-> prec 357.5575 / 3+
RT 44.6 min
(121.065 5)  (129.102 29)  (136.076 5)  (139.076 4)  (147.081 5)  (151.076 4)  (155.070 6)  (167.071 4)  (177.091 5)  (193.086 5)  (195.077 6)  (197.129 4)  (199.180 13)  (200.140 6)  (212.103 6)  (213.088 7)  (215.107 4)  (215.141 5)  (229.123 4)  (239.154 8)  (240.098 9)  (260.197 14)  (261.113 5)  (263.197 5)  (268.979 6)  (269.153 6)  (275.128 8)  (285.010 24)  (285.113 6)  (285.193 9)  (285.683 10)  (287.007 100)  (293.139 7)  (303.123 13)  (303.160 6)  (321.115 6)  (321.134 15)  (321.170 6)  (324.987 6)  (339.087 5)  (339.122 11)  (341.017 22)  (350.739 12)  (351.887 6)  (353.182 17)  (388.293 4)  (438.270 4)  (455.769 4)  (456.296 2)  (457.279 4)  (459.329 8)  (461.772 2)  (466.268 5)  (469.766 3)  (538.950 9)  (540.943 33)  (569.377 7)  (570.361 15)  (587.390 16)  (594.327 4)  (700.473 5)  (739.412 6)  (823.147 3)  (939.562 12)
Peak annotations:
ion	m/z
y2	260.197
y3	388.293
y4	459.329
y5	587.390
y6	700.473
y6++	350.739
b8	939.562
y5-NH3	570.361
y5-NH3++	285.683
b2-H2O	240.098
b3-H2O	353.182
b4-H2O	466.268
b5-H2O	594.327
b8-NH3++	461.772
internal QAKK	456.296
Shortlist:
1. QELIQAKKL, probability 99%
Error: +1.0 ppm
Explained intensity: 22%
Cleavages seen: 6 of 8
Source protein: E3 ubiquitin-protein ligase RNF213 (RNF213, Q63HN8)
Residues: 1398-1406
Protein's organism: Homo sapiens
Neutral mass: 1069.651 Da

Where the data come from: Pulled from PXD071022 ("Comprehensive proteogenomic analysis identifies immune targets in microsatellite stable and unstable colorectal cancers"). The material is from Homo sapiens. Sample details: material: primary tumor tissue (sigmoid colon); clinical group: colon adenocarcinoma; extract: HLA class I peptides (W6/32 immunoprecipitation). The peptides under study were measured in the absence of a protease digestion step. Mass spectrometer used: Orbitrap Ascend.